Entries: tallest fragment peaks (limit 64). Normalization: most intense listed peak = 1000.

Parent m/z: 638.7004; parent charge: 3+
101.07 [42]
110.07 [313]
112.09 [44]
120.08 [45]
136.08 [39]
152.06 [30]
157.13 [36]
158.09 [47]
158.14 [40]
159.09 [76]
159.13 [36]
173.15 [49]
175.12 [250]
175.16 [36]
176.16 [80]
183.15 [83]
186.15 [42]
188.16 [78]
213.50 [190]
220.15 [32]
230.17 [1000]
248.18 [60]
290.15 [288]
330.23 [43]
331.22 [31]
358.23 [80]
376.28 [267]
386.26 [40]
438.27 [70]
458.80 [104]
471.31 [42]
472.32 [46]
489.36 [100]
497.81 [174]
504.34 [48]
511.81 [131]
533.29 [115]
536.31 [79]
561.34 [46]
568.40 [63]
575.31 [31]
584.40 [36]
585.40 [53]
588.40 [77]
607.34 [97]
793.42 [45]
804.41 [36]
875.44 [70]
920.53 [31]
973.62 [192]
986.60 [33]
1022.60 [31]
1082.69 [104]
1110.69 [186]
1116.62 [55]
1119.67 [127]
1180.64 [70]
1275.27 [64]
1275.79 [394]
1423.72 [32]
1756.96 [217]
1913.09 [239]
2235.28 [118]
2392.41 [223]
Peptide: [TMT6plex]-K[TMT6plex]SSGGFVWAC[Carbamidomethyl]K[TMT6plex]
Certainty: 90%
Formula: C79[13C]12H143N18[15N]3O21S
Calculated monoisotopic mass: 1913.0802 Da
Precursor error: -0.4 ppm
Explained intensity: 27%
Bonds covered: 6 of 10
Order not shown by the fragments: K1-G5
Peak annotations: 376.28 [y1], 536.31 [y2], 607.34 [y3], 793.42 [y4], 438.27 [b5^2], 1022.60 [b6], 511.81 [b6^2], 561.34 [b7^2], 120.08 [F immonium], 159.09 [W immonium], 230.17 [cleaved tag]

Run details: The sample derives from Homo sapiens. Sample conditions: material: esophageal biopsy; multiplexed: Barrett's esophagus, paired adjacent normal and non-Barrett's control biopsies. Peptides were generated by digestion with trypsin. The experiment used Q Exactive HF-X as its mass spectrometer. Charge deconvolution was applied to those fragments whose charge was readable.